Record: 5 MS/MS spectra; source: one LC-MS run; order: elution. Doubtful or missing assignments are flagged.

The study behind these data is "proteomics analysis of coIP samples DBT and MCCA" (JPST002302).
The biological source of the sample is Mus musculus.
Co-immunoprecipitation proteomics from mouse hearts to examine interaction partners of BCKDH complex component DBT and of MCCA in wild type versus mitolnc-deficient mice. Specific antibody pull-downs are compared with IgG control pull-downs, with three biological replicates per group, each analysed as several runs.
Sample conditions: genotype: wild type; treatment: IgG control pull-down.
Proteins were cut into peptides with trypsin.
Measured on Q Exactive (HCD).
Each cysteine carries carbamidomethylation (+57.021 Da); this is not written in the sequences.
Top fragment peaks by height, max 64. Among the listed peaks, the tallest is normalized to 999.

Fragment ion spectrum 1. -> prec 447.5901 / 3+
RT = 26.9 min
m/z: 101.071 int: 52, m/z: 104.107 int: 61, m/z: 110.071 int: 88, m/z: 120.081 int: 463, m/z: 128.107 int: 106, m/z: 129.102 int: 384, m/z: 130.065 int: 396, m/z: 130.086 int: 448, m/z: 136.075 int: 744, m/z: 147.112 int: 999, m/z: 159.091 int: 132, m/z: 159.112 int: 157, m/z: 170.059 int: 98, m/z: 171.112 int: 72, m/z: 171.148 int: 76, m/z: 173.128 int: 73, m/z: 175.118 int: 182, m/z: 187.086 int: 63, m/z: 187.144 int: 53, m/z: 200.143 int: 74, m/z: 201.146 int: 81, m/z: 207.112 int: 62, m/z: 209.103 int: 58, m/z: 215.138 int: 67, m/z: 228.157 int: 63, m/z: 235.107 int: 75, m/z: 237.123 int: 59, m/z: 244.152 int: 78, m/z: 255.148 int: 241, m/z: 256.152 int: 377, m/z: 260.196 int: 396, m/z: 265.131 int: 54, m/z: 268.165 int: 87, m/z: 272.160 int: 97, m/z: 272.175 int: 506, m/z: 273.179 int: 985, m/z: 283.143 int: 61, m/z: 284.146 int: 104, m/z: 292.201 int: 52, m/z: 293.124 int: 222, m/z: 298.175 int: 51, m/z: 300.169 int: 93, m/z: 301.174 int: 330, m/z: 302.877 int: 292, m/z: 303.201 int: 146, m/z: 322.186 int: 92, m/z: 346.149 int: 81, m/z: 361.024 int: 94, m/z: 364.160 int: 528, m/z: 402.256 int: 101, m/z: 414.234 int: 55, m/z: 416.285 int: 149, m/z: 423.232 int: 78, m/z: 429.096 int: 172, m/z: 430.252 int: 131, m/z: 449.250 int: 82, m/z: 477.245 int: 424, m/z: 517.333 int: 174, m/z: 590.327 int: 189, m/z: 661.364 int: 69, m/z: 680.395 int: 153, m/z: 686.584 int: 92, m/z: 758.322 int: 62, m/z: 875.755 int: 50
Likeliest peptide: (+26)-EHALLAYTLGVK
Confidence: 80%
Could also be: anything else (confidence 20%)
Peak annotations:
m/z: 101.071 int: 52 ion: unknown, m/z: 104.107 int: 61 ion: unknown, m/z: 110.071 int: 88 ion: imm. H, m/z: 120.081 int: 463 ion: unknown, m/z: 128.107 int: 106 ion: unknown, m/z: 129.102 int: 384 ion: y1-18, m/z: 130.065 int: 396 ion: unknown, m/z: 130.086 int: 448 ion: y1-17, m/z: 136.075 int: 744 ion: imm. Y, m/z: 147.112 int: 999 ion: y1, m/z: 159.091 int: 132 ion: unknown, m/z: 159.112 int: 157 ion: unknown, m/z: 170.059 int: 98 ion: unknown, m/z: 171.112 int: 72 ion: unknown, m/z: 171.148 int: 76 ion: unknown, m/z: 173.128 int: 73 ion: unknown, m/z: 175.118 int: 182 ion: unknown, m/z: 187.086 int: 63 ion: unknown, m/z: 187.144 int: 53 ion: unknown, m/z: 200.143 int: 74 ion: unknown, m/z: 201.146 int: 81 ion: unknown, m/z: 207.112 int: 62 ion: unknown, m/z: 209.103 int: 58 ion: unknown, m/z: 215.138 int: 67 ion: unknown, m/z: 228.157 int: 63 ion: unknown, m/z: 235.107 int: 75 ion: unknown, m/z: 237.123 int: 59 ion: unknown, m/z: 244.152 int: 78 ion: unknown, m/z: 255.148 int: 241 ion: unknown, m/z: 256.152 int: 377 ion: unknown, m/z: 260.196 int: 396 ion: unknown, m/z: 265.131 int: 54 ion: a2, m/z: 268.165 int: 87 ion: unknown, m/z: 272.160 int: 97 ion: int. TLG, m/z: 272.175 int: 506 ion: unknown, m/z: 273.179 int: 985 ion: unknown, m/z: 283.143 int: 61 ion: unknown, m/z: 284.146 int: 104 ion: unknown, m/z: 292.201 int: 52 ion: unknown, m/z: 293.124 int: 222 ion: b2, m/z: 298.175 int: 51 ion: unknown, m/z: 300.169 int: 93 ion: unknown, m/z: 301.174 int: 330 ion: unknown, m/z: 302.877 int: 292 ion: unknown, m/z: 303.201 int: 146 ion: y3, m/z: 322.186 int: 92 ion: int. HAL, m/z: 346.149 int: 81 ion: b3-18, m/z: 361.024 int: 94 ion: unknown, m/z: 364.160 int: 528 ion: b3, m/z: 402.256 int: 101 ion: unknown, m/z: 414.234 int: 55 ion: unknown, m/z: 416.285 int: 149 ion: y4, m/z: 423.232 int: 78 ion: unknown, m/z: 429.096 int: 172 ion: unknown, m/z: 430.252 int: 131 ion: unknown, m/z: 449.250 int: 82 ion: a4, m/z: 477.245 int: 424 ion: b4, m/z: 517.333 int: 174 ion: y5, m/z: 590.327 int: 189 ion: b5, m/z: 661.364 int: 69 ion: b6, m/z: 680.395 int: 153 ion: y6, m/z: 686.584 int: 92 ion: unknown, m/z: 758.322 int: 62 ion: unknown, m/z: 875.755 int: 50 ion: unknown

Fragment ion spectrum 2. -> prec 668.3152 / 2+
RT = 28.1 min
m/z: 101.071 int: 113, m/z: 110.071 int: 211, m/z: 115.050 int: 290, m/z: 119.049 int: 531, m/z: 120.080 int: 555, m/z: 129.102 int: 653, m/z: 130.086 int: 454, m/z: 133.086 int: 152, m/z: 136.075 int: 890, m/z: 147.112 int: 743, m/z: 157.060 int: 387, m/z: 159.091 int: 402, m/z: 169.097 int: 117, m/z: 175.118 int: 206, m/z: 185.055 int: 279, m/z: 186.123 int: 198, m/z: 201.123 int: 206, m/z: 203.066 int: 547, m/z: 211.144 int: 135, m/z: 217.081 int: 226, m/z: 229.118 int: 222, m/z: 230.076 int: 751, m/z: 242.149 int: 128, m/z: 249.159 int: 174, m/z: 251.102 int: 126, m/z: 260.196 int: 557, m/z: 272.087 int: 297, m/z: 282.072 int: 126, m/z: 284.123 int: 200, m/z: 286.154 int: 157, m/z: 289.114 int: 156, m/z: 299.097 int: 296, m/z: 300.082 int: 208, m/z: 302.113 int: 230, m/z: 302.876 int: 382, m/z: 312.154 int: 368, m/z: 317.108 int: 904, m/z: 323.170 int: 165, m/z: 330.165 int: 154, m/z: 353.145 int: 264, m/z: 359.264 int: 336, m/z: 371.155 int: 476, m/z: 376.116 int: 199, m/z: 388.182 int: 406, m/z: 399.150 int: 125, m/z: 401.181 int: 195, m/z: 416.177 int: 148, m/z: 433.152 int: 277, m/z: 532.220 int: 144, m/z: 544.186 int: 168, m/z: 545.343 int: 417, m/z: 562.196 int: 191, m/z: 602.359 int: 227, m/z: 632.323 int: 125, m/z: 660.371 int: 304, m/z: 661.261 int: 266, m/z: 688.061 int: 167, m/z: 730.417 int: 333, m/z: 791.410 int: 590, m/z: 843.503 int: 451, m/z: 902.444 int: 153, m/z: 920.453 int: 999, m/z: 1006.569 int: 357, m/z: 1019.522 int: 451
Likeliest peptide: (fo)-SNSVEMDWVLK
Confidence: 50%
Could also be: S(fo)NSVEMDWVLK (confidence 35%); anything else (confidence 15%)
Localization is not certain.
From protein: Heterogeneous nuclear ribonucleoprotein H2 (Hnrnph2, P70333); Protein positions: 88-98
Peak annotations (top candidate):
m/z: 101.071 int: 113 ion: unknown, m/z: 110.071 int: 211 ion: unknown, m/z: 115.050 int: 290 ion: unknown, m/z: 119.049 int: 531 ion: unknown, m/z: 120.080 int: 555 ion: unknown, m/z: 129.102 int: 653 ion: y1-18, m/z: 130.086 int: 454 ion: y1-17, m/z: 133.086 int: 152 ion: unknown, m/z: 136.075 int: 890 ion: unknown, m/z: 147.112 int: 743 ion: y1, m/z: 157.060 int: 387 ion: unknown, m/z: 159.091 int: 402 ion: imm. W, m/z: 169.097 int: 117 ion: unknown, m/z: 175.118 int: 206 ion: unknown, m/z: 185.055 int: 279 ion: unknown, m/z: 186.123 int: 198 ion: unknown, m/z: 201.123 int: 206 ion: unknown, m/z: 203.066 int: 547 ion: unknown, m/z: 211.144 int: 135 ion: unknown, m/z: 217.081 int: 226 ion: unknown, m/z: 229.118 int: 222 ion: unknown, m/z: 230.076 int: 751 ion: b2, m/z: 242.149 int: 128 ion: unknown, m/z: 249.159 int: 174 ion: unknown, m/z: 251.102 int: 126 ion: unknown, m/z: 260.196 int: 557 ion: y2, m/z: 272.087 int: 297 ion: unknown, m/z: 282.072 int: 126 ion: unknown, m/z: 284.123 int: 200 ion: unknown, m/z: 286.154 int: 157 ion: unknown, m/z: 289.114 int: 156 ion: a3, m/z: 299.097 int: 296 ion: b3-18, m/z: 300.082 int: 208 ion: b3-17, m/z: 302.113 int: 230 ion: unknown, m/z: 302.876 int: 382 ion: unknown, m/z: 312.154 int: 368 ion: unknown, m/z: 317.108 int: 904 ion: b3, m/z: 323.170 int: 165 ion: unknown, m/z: 330.165 int: 154 ion: unknown, m/z: 353.145 int: 264 ion: unknown, m/z: 359.264 int: 336 ion: y3, m/z: 371.155 int: 476 ion: unknown, m/z: 376.116 int: 199 ion: int. EMD, m/z: 388.182 int: 406 ion: a4, m/z: 399.150 int: 125 ion: b4-17, m/z: 401.181 int: 195 ion: int. DWV, m/z: 416.177 int: 148 ion: b4, m/z: 433.152 int: 277 ion: int. MDW, m/z: 532.220 int: 144 ion: int. MDWV, m/z: 544.186 int: 168 ion: unknown, m/z: 545.343 int: 417 ion: y4, m/z: 562.196 int: 191 ion: int. EMDW, m/z: 602.359 int: 227 ion: unknown, m/z: 632.323 int: 125 ion: unknown, m/z: 660.371 int: 304 ion: y5, m/z: 661.261 int: 266 ion: unknown, m/z: 688.061 int: 167 ion: unknown, m/z: 730.417 int: 333 ion: unknown, m/z: 791.410 int: 590 ion: y6, m/z: 843.503 int: 451 ion: unknown, m/z: 902.444 int: 153 ion: y7-18, m/z: 920.453 int: 999 ion: y7, m/z: 1006.569 int: 357 ion: unknown, m/z: 1019.522 int: 451 ion: y8

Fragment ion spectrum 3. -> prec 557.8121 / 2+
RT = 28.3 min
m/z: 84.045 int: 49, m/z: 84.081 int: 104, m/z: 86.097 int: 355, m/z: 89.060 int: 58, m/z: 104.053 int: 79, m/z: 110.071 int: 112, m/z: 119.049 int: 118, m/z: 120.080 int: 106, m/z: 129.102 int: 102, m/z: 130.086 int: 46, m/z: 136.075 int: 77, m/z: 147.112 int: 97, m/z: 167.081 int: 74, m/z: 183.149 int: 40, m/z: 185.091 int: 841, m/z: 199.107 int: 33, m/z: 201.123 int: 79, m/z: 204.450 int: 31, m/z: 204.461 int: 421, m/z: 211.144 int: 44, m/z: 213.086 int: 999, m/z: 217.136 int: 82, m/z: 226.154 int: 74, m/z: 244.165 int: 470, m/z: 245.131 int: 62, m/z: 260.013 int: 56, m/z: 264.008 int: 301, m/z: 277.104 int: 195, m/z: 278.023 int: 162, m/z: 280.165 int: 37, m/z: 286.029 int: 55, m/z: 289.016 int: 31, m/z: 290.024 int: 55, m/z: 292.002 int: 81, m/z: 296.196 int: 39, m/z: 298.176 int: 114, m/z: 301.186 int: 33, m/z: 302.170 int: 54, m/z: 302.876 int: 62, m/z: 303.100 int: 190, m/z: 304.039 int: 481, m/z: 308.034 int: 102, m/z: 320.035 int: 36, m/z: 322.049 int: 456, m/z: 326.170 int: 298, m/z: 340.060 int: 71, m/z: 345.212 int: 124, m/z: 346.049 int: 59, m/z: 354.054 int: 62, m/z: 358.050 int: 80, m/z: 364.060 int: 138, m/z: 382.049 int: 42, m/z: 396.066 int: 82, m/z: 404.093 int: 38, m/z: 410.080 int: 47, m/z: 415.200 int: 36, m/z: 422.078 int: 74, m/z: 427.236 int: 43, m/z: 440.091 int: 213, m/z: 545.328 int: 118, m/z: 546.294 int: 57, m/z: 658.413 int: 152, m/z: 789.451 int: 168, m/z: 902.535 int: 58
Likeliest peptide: (+26)-DALMISLTPK
Confidence: 85%
Could also be: anything else (confidence 15%)
Calculated mass: 1113.6104 Da; Intensity explained: 50%; Order taken from the database: D1-A2, S6-L7
Peak annotations:
m/z: 84.045 int: 49 ion: unknown, m/z: 84.081 int: 104 ion: imm. K-17, m/z: 86.097 int: 355 ion: imm. L/I, m/z: 89.060 int: 58 ion: unknown, m/z: 104.053 int: 79 ion: imm. M, m/z: 110.071 int: 112 ion: unknown, m/z: 119.049 int: 118 ion: unknown, m/z: 120.080 int: 106 ion: unknown, m/z: 129.102 int: 102 ion: y1-18, m/z: 130.086 int: 46 ion: y1-17, m/z: 136.075 int: 77 ion: unknown, m/z: 147.112 int: 97 ion: y1, m/z: 167.081 int: 74 ion: unknown, m/z: 183.149 int: 40 ion: unknown, m/z: 185.091 int: 841 ion: a2, m/z: 199.107 int: 33 ion: int. TP, m/z: 201.123 int: 79 ion: int. IS, m/z: 204.450 int: 31 ion: unknown, m/z: 204.461 int: 421 ion: unknown, m/z: 211.144 int: 44 ion: unknown, m/z: 213.086 int: 999 ion: b2, m/z: 217.136 int: 82 ion: int. LM-28, m/z: 226.154 int: 74 ion: y2-18, m/z: 244.165 int: 470 ion: y2, m/z: 245.131 int: 62 ion: int. LM, m/z: 260.013 int: 56 ion: unknown, m/z: 264.008 int: 301 ion: unknown, m/z: 277.104 int: 195 ion: unknown, m/z: 278.023 int: 162 ion: unknown, m/z: 280.165 int: 37 ion: unknown, m/z: 286.029 int: 55 ion: unknown, m/z: 289.016 int: 31 ion: unknown, m/z: 290.024 int: 55 ion: unknown, m/z: 292.002 int: 81 ion: unknown, m/z: 296.196 int: 39 ion: unknown, m/z: 298.176 int: 114 ion: a3, m/z: 301.186 int: 33 ion: unknown, m/z: 302.170 int: 54 ion: int. SLT, m/z: 302.876 int: 62 ion: unknown, m/z: 303.100 int: 190 ion: unknown, m/z: 304.039 int: 481 ion: unknown, m/z: 308.034 int: 102 ion: unknown, m/z: 320.035 int: 36 ion: unknown, m/z: 322.049 int: 456 ion: unknown, m/z: 326.170 int: 298 ion: b3, m/z: 340.060 int: 71 ion: unknown, m/z: 345.212 int: 124 ion: y3, m/z: 346.049 int: 59 ion: unknown, m/z: 354.054 int: 62 ion: unknown, m/z: 358.050 int: 80 ion: unknown, m/z: 364.060 int: 138 ion: unknown, m/z: 382.049 int: 42 ion: unknown, m/z: 396.066 int: 82 ion: unknown, m/z: 404.093 int: 38 ion: unknown, m/z: 410.080 int: 47 ion: unknown, m/z: 415.200 int: 36 ion: unknown, m/z: 422.078 int: 74 ion: unknown, m/z: 427.236 int: 43 ion: unknown, m/z: 440.091 int: 213 ion: unknown, m/z: 545.328 int: 118 ion: y5, m/z: 546.294 int: 57 ion: unknown, m/z: 658.413 int: 152 ion: y6, m/z: 789.451 int: 168 ion: y7, m/z: 902.535 int: 58 ion: y8

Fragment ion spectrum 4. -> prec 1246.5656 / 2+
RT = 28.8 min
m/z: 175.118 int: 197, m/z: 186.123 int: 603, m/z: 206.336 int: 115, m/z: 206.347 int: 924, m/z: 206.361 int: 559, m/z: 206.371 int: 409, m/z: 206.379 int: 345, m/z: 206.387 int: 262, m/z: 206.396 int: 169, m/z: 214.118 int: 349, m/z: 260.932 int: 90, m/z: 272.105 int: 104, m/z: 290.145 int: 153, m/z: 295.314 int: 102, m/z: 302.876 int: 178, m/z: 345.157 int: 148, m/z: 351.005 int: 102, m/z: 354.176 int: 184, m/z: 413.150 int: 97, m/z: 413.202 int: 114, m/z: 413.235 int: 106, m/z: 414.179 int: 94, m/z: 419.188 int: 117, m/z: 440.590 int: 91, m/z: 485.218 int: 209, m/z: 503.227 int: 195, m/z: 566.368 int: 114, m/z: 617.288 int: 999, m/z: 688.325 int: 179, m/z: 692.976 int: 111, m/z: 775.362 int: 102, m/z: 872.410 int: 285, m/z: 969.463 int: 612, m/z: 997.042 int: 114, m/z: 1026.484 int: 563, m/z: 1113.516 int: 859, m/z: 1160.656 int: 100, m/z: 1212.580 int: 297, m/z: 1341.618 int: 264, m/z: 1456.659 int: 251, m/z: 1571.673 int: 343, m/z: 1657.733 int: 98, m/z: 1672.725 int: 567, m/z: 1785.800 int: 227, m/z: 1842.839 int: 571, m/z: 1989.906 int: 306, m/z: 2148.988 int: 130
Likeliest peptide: NVMSAFGLTDDQ(deam)VSGPPSAPTEDR
Confidence: 99%
Calculated mass: 2491.1173 Da; Intensity explained: 65%; From protein: TFG protein (Tfg, Q9Z1A1); Protein positions: 181-204; Order taken from the database: N1-V2, S4-A5, P20-T21
Peak annotations:
m/z: 175.118 int: 197 ion: y1, m/z: 186.123 int: 603 ion: a2, m/z: 206.336 int: 115 ion: unknown, m/z: 206.347 int: 924 ion: unknown, m/z: 206.361 int: 559 ion: unknown, m/z: 206.371 int: 409 ion: unknown, m/z: 206.379 int: 345 ion: unknown, m/z: 206.387 int: 262 ion: unknown, m/z: 206.396 int: 169 ion: unknown, m/z: 214.118 int: 349 ion: b2, m/z: 260.932 int: 90 ion: unknown, m/z: 272.105 int: 104 ion: unknown, m/z: 290.145 int: 153 ion: y2, m/z: 295.314 int: 102 ion: unknown, m/z: 302.876 int: 178 ion: unknown, m/z: 345.157 int: 148 ion: b3, m/z: 351.005 int: 102 ion: unknown, m/z: 354.176 int: 184 ion: unknown, m/z: 413.150 int: 97 ion: unknown, m/z: 413.202 int: 114 ion: unknown, m/z: 413.235 int: 106 ion: unknown, m/z: 414.179 int: 94 ion: b4-18, m/z: 419.188 int: 117 ion: y3, m/z: 440.590 int: 91 ion: unknown, m/z: 485.218 int: 209 ion: b5-18, m/z: 503.227 int: 195 ion: b5, m/z: 566.368 int: 114 ion: unknown, m/z: 617.288 int: 999 ion: y5, m/z: 688.325 int: 179 ion: y6, m/z: 692.976 int: 111 ion: unknown, m/z: 775.362 int: 102 ion: y7, m/z: 872.410 int: 285 ion: y8, m/z: 969.463 int: 612 ion: y9, m/z: 997.042 int: 114 ion: unknown, m/z: 1026.484 int: 563 ion: y10, m/z: 1113.516 int: 859 ion: y11, m/z: 1160.656 int: 100 ion: unknown, m/z: 1212.580 int: 297 ion: y12, m/z: 1341.618 int: 264 ion: y13, m/z: 1456.659 int: 251 ion: y14, m/z: 1571.673 int: 343 ion: y15, m/z: 1657.733 int: 98 ion: unknown, m/z: 1672.725 int: 567 ion: y16, m/z: 1785.800 int: 227 ion: y17, m/z: 1842.839 int: 571 ion: y18, m/z: 1989.906 int: 306 ion: y19, m/z: 2148.988 int: 130 ion: unknown

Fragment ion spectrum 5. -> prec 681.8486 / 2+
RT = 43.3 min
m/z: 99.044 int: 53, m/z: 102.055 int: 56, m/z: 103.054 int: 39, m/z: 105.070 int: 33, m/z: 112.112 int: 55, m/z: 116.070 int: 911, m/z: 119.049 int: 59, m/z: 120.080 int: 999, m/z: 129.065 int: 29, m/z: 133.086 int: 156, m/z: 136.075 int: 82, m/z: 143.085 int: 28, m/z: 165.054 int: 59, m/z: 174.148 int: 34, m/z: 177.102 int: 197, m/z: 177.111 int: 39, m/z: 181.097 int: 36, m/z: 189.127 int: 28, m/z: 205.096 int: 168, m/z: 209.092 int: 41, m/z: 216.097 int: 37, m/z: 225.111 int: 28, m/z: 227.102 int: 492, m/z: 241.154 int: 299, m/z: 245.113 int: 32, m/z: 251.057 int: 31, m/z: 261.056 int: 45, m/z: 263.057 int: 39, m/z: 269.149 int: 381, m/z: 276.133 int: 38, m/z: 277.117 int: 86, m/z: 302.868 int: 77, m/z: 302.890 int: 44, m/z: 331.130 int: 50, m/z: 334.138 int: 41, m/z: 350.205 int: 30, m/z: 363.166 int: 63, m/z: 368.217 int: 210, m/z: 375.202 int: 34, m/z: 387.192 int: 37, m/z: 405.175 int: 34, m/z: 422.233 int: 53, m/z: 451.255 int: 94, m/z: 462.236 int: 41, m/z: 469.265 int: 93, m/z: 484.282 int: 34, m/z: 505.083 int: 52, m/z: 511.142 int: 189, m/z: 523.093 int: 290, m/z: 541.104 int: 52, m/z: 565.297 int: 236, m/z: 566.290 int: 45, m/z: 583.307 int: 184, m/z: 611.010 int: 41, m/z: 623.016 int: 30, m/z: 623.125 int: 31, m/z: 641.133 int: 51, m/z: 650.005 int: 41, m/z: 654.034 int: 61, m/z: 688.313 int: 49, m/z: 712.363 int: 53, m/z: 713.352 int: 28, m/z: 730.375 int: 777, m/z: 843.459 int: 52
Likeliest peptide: (+26)-EIVTNFLAGFEP
Confidence: 90%
Calculated mass: 1361.6867 Da; Intensity explained: 73%; From protein: ATP synthase F(1) complex subunit alpha, mitochondrial (Atp5f1a, Q03265); Protein positions: 542-553; Order taken from the database: E1-I2, A8-F10
Peak annotations:
m/z: 99.044 int: 53 ion: unknown, m/z: 102.055 int: 56 ion: imm. E, m/z: 103.054 int: 39 ion: unknown, m/z: 105.070 int: 33 ion: unknown, m/z: 112.112 int: 55 ion: unknown, m/z: 116.070 int: 911 ion: y1, m/z: 119.049 int: 59 ion: unknown, m/z: 120.080 int: 999 ion: imm. F, m/z: 129.065 int: 29 ion: int. AG, m/z: 133.086 int: 156 ion: unknown, m/z: 136.075 int: 82 ion: unknown, m/z: 143.085 int: 28 ion: unknown, m/z: 165.054 int: 59 ion: unknown, m/z: 174.148 int: 34 ion: unknown, m/z: 177.102 int: 197 ion: int. GF-28, m/z: 177.111 int: 39 ion: unknown, m/z: 181.097 int: 36 ion: unknown, m/z: 189.127 int: 28 ion: unknown, m/z: 205.096 int: 168 ion: int. GF, m/z: 209.092 int: 41 ion: unknown, m/z: 216.097 int: 37 ion: int. TN, m/z: 225.111 int: 28 ion: unknown, m/z: 227.102 int: 492 ion: y2-18, m/z: 241.154 int: 299 ion: a2, m/z: 245.113 int: 32 ion: y2, m/z: 251.057 int: 31 ion: unknown, m/z: 261.056 int: 45 ion: unknown, m/z: 263.057 int: 39 ion: unknown, m/z: 269.149 int: 381 ion: b2, m/z: 276.133 int: 38 ion: int. AGF, m/z: 277.117 int: 86 ion: int. FE, m/z: 302.868 int: 77 ion: unknown, m/z: 302.890 int: 44 ion: unknown, m/z: 331.130 int: 50 ion: unknown, m/z: 334.138 int: 41 ion: int. GFE, m/z: 350.205 int: 30 ion: b3-18, m/z: 363.166 int: 63 ion: int. TNF, m/z: 368.217 int: 210 ion: b3, m/z: 375.202 int: 34 ion: int. NFL, m/z: 387.192 int: 37 ion: unknown, m/z: 405.175 int: 34 ion: int. AGFE, m/z: 422.233 int: 53 ion: unknown, m/z: 451.255 int: 94 ion: b4-18, m/z: 462.236 int: 41 ion: int. VTNF, m/z: 469.265 int: 93 ion: b4, m/z: 484.282 int: 34 ion: unknown, m/z: 505.083 int: 52 ion: unknown, m/z: 511.142 int: 189 ion: unknown, m/z: 523.093 int: 290 ion: unknown, m/z: 541.104 int: 52 ion: unknown, m/z: 565.297 int: 236 ion: b5-18, m/z: 566.290 int: 45 ion: unknown, m/z: 583.307 int: 184 ion: b5, m/z: 611.010 int: 41 ion: unknown, m/z: 623.016 int: 30 ion: unknown, m/z: 623.125 int: 31 ion: unknown, m/z: 641.133 int: 51 ion: unknown, m/z: 650.005 int: 41 ion: unknown, m/z: 654.034 int: 61 ion: unknown, m/z: 688.313 int: 49 ion: unknown, m/z: 712.363 int: 53 ion: b6-18, m/z: 713.352 int: 28 ion: b6-17, m/z: 730.375 int: 777 ion: b6, m/z: 843.459 int: 52 ion: b7